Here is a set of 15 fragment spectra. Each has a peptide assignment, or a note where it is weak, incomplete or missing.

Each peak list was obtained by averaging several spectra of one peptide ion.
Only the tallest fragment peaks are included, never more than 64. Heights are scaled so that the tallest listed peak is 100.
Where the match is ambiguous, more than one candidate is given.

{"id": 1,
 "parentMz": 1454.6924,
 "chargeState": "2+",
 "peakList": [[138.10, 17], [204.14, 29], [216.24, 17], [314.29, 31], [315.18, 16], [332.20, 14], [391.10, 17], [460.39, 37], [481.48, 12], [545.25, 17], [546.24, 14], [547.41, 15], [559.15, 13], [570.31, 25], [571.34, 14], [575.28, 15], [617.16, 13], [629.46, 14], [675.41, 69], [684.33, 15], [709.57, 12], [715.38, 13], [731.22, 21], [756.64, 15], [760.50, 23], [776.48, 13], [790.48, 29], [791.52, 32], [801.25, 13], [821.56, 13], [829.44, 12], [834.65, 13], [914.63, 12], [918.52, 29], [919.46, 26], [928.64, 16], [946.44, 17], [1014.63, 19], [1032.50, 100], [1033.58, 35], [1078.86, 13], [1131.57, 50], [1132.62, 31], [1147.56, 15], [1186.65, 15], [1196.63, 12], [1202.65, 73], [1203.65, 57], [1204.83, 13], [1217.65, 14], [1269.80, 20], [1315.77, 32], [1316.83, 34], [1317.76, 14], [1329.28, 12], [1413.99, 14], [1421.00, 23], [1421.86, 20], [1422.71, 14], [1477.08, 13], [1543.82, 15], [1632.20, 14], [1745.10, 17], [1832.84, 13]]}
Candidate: AMSQQTM[+15.9949]GILSNSEVIAVNQDSQGAQGK [favoured]; AM[+15.9949]SQQTMGILSNSEVIAVNQDSQGAQGK [outside chance]
Positional isomers that this scan does not fully resolve.
Fragment matches under the best match: 204.14 [y2], 314.29 [y3-H2O], 332.20 [y3], 460.39 [y5], 570.31 [y6-H2O], 629.46 [b6-H2O], 675.41 [y7], 776.48 [b7-H2O], 790.48 [y8], 918.52 [y9], 946.44 [b9-H2O], 1032.50 [y10], 1033.58 [y10 isotope], 1131.57 [y11], 1132.62 [y11 isotope], 1147.56 [b11-NH3], 1202.65 [y12], 1203.65 [y12 isotope], 1315.77 [y13], 1543.82 [y15]

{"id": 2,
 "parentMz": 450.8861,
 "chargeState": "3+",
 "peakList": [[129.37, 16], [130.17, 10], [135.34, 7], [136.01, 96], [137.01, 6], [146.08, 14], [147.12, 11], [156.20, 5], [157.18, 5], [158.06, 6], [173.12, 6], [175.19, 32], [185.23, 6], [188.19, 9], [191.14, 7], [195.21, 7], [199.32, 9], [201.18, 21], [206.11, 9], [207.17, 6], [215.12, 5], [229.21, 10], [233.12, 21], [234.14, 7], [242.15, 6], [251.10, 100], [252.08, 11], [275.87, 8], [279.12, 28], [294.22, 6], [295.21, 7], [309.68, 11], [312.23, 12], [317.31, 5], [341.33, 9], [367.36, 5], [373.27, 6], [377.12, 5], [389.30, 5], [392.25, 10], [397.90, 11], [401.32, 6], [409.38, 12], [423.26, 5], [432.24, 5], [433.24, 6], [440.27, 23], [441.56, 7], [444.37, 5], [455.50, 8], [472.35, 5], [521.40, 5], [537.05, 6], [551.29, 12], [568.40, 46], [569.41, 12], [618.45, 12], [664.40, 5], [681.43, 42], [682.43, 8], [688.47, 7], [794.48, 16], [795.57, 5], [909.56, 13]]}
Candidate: DYYDLLQQHR [secure]
Order taken from the database: none
Fragment matches: 136.01 [imm(Y)], 175.19 [y1], 251.10 [a2], 279.12 [b2], 294.22 [y2-H2O], 295.21 [y2-NH3], 312.23 [y2], 341.33 [y5²⁺], 392.25 [b6²⁺], 397.90 [y6²⁺], 423.26 [y3-NH3], 440.27 [y3], 455.50 [y7²⁺], 537.05 [y8²⁺], 551.29 [y4-NH3], 568.40 [y4], 569.41 [y4 isotope], 618.45 [y9²⁺], 664.40 [y5-NH3], 681.43 [y5], 682.43 [y5 isotope], 794.48 [y6], 795.57 [y6 isotope], 909.56 [y7]

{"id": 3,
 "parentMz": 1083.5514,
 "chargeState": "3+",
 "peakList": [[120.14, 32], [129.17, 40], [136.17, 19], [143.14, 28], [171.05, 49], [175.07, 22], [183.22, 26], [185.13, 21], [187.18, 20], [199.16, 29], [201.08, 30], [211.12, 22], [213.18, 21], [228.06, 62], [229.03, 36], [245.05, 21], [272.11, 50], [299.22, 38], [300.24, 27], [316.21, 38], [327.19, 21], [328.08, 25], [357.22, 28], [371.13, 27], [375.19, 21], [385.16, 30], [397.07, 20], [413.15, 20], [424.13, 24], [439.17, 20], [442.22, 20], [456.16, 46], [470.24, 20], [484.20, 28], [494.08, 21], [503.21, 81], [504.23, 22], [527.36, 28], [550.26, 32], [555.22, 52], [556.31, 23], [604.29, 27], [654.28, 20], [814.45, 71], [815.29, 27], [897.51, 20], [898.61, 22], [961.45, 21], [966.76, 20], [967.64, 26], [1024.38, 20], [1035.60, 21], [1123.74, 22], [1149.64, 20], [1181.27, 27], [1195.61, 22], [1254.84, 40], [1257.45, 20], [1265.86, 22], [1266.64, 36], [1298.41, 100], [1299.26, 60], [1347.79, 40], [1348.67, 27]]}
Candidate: AVGVDLVSFDEAISTADFISLHM[+15.9949]PLTPSTAK [secure]
Order taken from the database: A1-V2, E11-L21, P27-K31
Fragment matches: 120.14 [imm(F)], 143.14 [a2], 171.05 [b2], 201.08 [y2-NH3], 228.06 [b3], 327.19 [b4], 424.13 [b5-H2O], 442.22 [b5], 503.21 [y5], 504.23 [y5 isotope], 550.26 [y10²⁺], 555.22 [b6], 556.31 [b6 isotope], 604.29 [y6], 654.28 [b7], 814.45 [y8], 815.29 [y8 isotope], 961.45 [y9], 1123.74 [y21²⁺], 1181.27 [y22²⁺], 1254.84 [y23²⁺], 1266.64 [b24²⁺], 1298.41 [y24²⁺], 1347.79 [y25²⁺]

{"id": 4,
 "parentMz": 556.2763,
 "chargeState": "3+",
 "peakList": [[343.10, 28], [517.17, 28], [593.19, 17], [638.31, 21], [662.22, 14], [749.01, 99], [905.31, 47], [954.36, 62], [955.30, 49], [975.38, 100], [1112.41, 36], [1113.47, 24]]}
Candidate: AVEAALHAGGEGSSSPAR [probable]
Order taken from the database: A1-V2, E3-L6, A8-S13, P16-R18
Fragment matches: 343.10 [y3], 517.17 [y5], 749.01 [y16²⁺], 975.38 [y11], 1112.41 [y12], 1113.47 [y12 isotope]

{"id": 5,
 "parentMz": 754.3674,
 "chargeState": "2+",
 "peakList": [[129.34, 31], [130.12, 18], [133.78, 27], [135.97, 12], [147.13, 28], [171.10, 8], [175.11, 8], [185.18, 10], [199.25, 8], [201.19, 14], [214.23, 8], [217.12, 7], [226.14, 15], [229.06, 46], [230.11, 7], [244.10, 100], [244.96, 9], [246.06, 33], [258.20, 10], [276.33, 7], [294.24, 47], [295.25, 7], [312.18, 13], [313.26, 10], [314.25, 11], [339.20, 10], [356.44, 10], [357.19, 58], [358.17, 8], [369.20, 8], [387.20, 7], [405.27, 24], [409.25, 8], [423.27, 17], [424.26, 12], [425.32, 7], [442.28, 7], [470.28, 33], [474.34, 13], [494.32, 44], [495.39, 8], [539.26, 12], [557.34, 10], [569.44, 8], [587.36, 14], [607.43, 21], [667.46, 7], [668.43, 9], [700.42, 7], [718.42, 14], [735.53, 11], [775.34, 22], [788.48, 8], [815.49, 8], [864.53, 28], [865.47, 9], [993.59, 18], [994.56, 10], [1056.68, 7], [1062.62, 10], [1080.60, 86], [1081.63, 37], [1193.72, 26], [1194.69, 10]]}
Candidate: ADQLSEEQIAEFK [probable]
Order taken from the database: A1-Q3
Fragment matches: 147.13 [y1], 276.33 [y2-H2O], 294.24 [y2], 405.27 [y3-H2O], 423.27 [y3], 494.32 [y4], 495.39 [y4 isotope], 607.43 [y5], 718.42 [y6-NH3], 735.53 [y6], 864.53 [y7], 865.47 [y7 isotope], 993.59 [y8], 994.56 [y8 isotope], 1062.62 [y9-H2O], 1080.60 [y9], 1081.63 [y9 isotope], 1193.72 [y10], 1194.69 [y10 isotope]

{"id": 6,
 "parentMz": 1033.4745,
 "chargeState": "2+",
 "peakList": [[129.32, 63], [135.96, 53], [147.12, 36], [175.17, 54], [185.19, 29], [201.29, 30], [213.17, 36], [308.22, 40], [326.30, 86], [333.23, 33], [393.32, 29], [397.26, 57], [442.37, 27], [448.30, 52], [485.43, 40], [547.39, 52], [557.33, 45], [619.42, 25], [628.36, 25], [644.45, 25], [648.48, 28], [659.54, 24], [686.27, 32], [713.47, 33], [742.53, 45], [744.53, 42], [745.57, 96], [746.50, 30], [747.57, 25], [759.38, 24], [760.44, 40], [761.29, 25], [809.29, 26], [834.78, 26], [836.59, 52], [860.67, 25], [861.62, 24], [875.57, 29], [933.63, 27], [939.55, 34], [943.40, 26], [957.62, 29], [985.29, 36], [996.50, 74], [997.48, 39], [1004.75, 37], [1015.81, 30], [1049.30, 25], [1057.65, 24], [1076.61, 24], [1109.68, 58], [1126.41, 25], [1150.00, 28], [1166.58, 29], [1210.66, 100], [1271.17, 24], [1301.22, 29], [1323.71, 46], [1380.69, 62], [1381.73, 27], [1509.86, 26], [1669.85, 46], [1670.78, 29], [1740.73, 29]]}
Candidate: DPLAC[+57.0215]EGLTLC[+57.0215]STTVDGEK [secure]
Order taken from the database: D1-P2, S12-T13, G17-E18
Fragment matches: 147.12 [y1], 185.19 [a2], 213.17 [b2], 308.22 [b3-H2O], 326.30 [b3], 333.23 [y3], 397.26 [b4], 448.30 [y4], 547.39 [y5], 557.33 [b5], 648.48 [y6], 686.27 [b6], 836.59 [y8], 939.55 [b9-H2O], 957.62 [b9], 996.50 [y9], 997.48 [y9 isotope], 1109.68 [y10], 1210.66 [y11], 1323.71 [y12], 1380.69 [y13], 1381.73 [y13 isotope], 1509.86 [y14], 1669.85 [y15], 1670.78 [y15 isotope], 1740.73 [y16]

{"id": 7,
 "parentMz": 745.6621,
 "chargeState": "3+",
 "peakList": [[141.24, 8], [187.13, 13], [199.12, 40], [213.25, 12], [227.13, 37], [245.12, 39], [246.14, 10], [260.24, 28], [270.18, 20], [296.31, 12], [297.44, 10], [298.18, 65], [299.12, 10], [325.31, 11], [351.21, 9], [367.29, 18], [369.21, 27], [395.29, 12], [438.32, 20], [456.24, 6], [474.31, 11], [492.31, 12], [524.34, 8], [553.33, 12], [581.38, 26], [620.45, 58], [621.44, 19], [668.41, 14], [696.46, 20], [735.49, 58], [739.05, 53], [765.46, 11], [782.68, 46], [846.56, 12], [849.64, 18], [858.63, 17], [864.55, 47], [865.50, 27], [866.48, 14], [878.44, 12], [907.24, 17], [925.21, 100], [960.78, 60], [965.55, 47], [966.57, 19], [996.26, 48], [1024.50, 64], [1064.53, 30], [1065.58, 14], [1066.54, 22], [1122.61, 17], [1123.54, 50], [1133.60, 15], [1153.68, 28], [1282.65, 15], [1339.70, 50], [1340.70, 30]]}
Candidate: EDAADGLSHGESTTEDSC[+57.0215]LLK [secure]
Order taken from the database: E1-D2, D5-L7, S17-L19, L20-K21
Fragment matches: 227.13 [b2-H2O], 245.12 [b2], 260.24 [y2], 298.18 [b3-H2O], 369.21 [b4-H2O], 474.31 [a5], 620.45 [y5], 621.44 [y5 isotope], 735.49 [y6], 739.05 [y13²⁺], 782.68 [y14²⁺], 846.56 [y7-H2O], 858.63 [y16-H2O²⁺], 864.55 [y7], 865.50 [y7 isotope], 878.44 [b9-H2O], 925.21 [y17²⁺], 960.78 [y18²⁺], 965.55 [y8], 966.57 [y8 isotope], 996.26 [y19²⁺], 1064.53 [b11-H2O], 1065.58 [b11-H2O isotope], 1066.54 [y9], 1153.68 [y10], 1282.65 [y11], 1339.70 [y12], 1340.70 [y12 isotope]

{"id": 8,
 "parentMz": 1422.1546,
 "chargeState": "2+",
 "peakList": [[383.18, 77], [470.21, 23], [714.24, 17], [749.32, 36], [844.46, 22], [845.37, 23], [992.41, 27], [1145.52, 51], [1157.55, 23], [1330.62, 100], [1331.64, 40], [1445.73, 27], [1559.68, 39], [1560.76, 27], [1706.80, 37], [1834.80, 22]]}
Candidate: ATAEDFNLFQFNDGQYESAAQLHAR [probable]
Order taken from the database: A1-N7, L8-F9, G14-Q15, Y16-L22, H23-R25
Fragment matches: 383.18 [y3], 470.21 [b5-H2O], 714.24 [y13-H2O²⁺], 749.32 [b7], 844.46 [b8-H2O], 845.37 [b8-NH3], 992.41 [b9-NH3], 1145.52 [y10], 1330.62 [y12], 1331.64 [y12 isotope], 1445.73 [y13], 1559.68 [y14], 1560.76 [y14 isotope], 1706.80 [y15], 1834.80 [y16]

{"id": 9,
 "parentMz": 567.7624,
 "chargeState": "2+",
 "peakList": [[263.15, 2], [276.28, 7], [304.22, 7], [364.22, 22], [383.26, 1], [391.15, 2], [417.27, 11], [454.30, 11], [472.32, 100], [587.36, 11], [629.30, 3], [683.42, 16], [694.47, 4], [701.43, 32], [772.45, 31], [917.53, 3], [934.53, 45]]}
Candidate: EAYANDPAAGR [uncertain]
Fragment matches: 364.22 [b3], 417.27 [b4-H2O], 454.30 [y5-NH3], 683.42 [y7-NH3], 917.53 [y9-NH3], 934.53 [y9]

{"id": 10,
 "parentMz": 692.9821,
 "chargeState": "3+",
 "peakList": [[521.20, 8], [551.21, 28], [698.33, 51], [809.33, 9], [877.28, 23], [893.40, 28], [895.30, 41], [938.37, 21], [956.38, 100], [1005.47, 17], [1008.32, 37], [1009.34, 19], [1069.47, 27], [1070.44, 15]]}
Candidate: ATGEEYDELIEEFM[+15.9949]SAVK [probable]
Order taken from the database: A1-E8, M14-K18
Fragment matches: 551.21 [y5], 698.33 [y6], 809.33 [y7-H2O], 877.28 [b8-H2O], 895.30 [b8], 938.37 [y8-H2O], 956.38 [y8], 1008.32 [b9], 1009.34 [b9 isotope], 1069.47 [y9], 1070.44 [y9 isotope]

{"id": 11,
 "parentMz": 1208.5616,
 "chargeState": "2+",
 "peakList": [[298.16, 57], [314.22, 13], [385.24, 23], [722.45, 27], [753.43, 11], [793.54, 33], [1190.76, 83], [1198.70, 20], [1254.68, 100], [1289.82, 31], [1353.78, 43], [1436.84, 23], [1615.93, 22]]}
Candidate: DVPEASAMDFVGGYALALDM[+15.9949]TAR [uncertain]
Fragment matches: 722.45 [y6], 793.54 [y7], 1254.68 [y12], 1353.78 [y13], 1615.93 [y15]

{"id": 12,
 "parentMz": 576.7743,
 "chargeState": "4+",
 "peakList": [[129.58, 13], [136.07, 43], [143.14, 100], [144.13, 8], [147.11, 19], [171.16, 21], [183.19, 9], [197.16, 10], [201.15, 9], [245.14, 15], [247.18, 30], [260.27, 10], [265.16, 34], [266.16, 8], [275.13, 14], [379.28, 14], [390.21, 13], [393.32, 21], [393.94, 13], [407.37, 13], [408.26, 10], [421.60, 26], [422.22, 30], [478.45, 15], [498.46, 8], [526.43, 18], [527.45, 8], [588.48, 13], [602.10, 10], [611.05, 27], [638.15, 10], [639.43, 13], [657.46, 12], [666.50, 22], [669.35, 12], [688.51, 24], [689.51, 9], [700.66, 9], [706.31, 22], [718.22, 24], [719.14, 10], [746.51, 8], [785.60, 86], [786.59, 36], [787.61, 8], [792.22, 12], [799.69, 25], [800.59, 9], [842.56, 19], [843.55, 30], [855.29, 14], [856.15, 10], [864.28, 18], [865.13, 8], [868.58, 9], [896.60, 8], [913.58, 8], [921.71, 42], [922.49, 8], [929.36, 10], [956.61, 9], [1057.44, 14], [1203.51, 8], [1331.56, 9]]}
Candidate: AVEYDEYC[+57.0215]HSHQPPIAFIK [secure]
Order taken from the database: A1-V2, H9-H11, P14-I15
Fragment matches: 136.07 [imm(Y)], 143.14 [a2], 147.11 [y1], 171.16 [b2], 260.27 [y2], 390.21 [y3-NH3], 393.32 [y7²⁺], 407.37 [y3], 478.45 [y4], 638.15 [y11²⁺], 669.35 [y16³⁺], 688.51 [y6], 689.51 [y6 isotope], 718.22 [y12²⁺], 785.60 [y7], 786.59 [y7 isotope], 799.69 [y13²⁺], 864.28 [y14²⁺], 896.60 [y8-NH3], 913.58 [y8], 921.71 [y15²⁺]

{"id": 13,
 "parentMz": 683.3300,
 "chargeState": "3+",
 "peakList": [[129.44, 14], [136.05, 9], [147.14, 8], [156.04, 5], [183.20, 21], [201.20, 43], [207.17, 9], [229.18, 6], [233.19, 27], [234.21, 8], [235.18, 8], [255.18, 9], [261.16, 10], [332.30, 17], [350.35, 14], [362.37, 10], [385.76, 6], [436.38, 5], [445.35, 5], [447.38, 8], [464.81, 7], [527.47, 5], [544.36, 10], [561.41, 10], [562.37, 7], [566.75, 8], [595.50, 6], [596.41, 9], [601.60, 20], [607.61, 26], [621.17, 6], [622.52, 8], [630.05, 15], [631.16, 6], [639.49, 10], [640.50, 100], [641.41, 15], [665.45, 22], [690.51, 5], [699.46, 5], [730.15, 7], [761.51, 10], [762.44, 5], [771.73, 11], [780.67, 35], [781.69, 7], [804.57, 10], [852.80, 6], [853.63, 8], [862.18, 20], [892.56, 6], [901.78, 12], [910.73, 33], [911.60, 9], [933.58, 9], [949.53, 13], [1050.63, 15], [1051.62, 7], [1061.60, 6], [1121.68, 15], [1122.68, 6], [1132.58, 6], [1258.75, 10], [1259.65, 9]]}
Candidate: EVPYTTVHATGMAENN[+0.9840]GKK [secure]
Order taken from the database: T6-V7, G17-K18
Fragment matches: 136.05 [imm(Y)], 147.14 [y1], 201.20 [a2], 229.18 [b2], 332.30 [y3], 447.38 [y4], 544.36 [y5-NH3], 561.41 [y5], 607.61 [y17³⁺], 630.05 [y12²⁺], 640.50 [y18³⁺], 690.51 [y6], 730.15 [y14²⁺], 761.51 [y7], 762.44 [y7 isotope], 771.73 [y15-H2O²⁺], 780.67 [y15²⁺], 862.18 [y16²⁺], 892.56 [y8], 901.78 [y17-H2O²⁺], 910.73 [y17²⁺], 949.53 [y9], 1050.63 [y10], 1051.62 [y10 isotope], 1121.68 [y11], 1122.68 [y11 isotope], 1258.75 [y12], 1259.65 [y12 isotope]

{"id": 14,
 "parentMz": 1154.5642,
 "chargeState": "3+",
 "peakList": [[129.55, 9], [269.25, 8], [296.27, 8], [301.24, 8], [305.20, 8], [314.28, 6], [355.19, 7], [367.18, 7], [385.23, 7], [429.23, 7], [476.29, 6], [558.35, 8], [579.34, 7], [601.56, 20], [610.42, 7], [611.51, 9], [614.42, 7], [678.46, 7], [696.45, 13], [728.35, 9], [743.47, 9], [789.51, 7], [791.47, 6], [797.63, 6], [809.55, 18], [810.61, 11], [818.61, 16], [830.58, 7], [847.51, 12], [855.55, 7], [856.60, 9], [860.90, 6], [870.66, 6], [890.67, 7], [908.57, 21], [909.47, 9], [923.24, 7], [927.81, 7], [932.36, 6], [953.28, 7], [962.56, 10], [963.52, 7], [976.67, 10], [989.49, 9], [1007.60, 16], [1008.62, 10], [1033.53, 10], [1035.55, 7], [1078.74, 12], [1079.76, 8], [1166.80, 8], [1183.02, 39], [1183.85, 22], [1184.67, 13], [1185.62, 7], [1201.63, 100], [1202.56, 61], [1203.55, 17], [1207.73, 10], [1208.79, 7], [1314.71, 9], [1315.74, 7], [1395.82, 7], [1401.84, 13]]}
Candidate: EN[+0.9840]NHTVIVVAEGAGQDLIAQSIPAADQQDASGNK [uncertain]; ENN[+0.9840]HTVIVVAEGAGQDLIAQSIPAADQQDASGNK [uncertain]
Positional isomers that this scan does not fully resolve.
Fragment matches under the best match: 296.27 [y6²⁺], 301.24 [y3-NH3], 476.29 [y5], 579.34 [b5-H2O], 601.56 [y12²⁺], 678.46 [b6-H2O], 696.45 [b6], 791.47 [b7-H2O], 809.55 [b7], 810.61 [b7 isotope], 818.61 [b16²⁺], 830.58 [y8-NH3], 847.51 [y8], 908.57 [b8], 909.47 [b8 isotope], 962.56 [y9], 963.52 [y9 isotope], 1007.60 [b9], 1008.62 [b9 isotope], 1033.53 [y10], 1078.74 [b10], 1079.76 [b10 isotope], 1201.63 [y12], 1202.56 [y12 isotope], 1207.73 [b11], 1208.79 [b11 isotope], 1314.71 [y13], 1315.74 [y13 isotope], 1401.84 [y14]

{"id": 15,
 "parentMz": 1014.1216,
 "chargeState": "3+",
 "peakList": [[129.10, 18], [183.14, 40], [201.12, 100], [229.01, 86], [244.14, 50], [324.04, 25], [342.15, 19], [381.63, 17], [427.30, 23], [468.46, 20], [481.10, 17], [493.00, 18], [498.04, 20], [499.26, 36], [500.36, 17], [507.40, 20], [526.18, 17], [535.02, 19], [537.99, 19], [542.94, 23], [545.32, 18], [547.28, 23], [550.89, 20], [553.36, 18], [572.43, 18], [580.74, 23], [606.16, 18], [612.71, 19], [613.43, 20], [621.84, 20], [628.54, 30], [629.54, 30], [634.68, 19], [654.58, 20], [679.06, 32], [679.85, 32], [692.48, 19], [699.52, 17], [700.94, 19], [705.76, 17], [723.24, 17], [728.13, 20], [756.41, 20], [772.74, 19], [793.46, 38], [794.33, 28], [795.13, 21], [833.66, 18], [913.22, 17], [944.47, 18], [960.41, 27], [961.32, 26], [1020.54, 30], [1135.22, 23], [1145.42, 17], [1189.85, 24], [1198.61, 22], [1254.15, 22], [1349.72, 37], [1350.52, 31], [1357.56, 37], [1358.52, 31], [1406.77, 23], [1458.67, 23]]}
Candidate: EVLSSQ[+0.9840]QDLESHVETPDSNSDENPSAPK [uncertain]; EVLSSQQ[+0.9840]DLESHVETPDSNSDENPSAPK [outside chance]
Positional isomers that this scan does not fully resolve.
Fragment matches under the best match: 129.10 [y1-H2O], 201.12 [a2], 229.01 [b2], 244.14 [y2], 342.15 [b3], 499.26 [y5], 613.43 [y6], 944.47 [y9], 1020.54 [y19²⁺], 1145.42 [y11], 1198.61 [y22²⁺], 1254.15 [y23-H2O²⁺], 1349.72 [y25²⁺], 1357.56 [y13], 1358.52 [y13 isotope], 1406.77 [y26²⁺], 1458.67 [y14]

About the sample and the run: The sample analysed here came from Zea mays. Tandem mass spectra were obtained by HCD. Fragment m/z values are accurate only to about 0.5.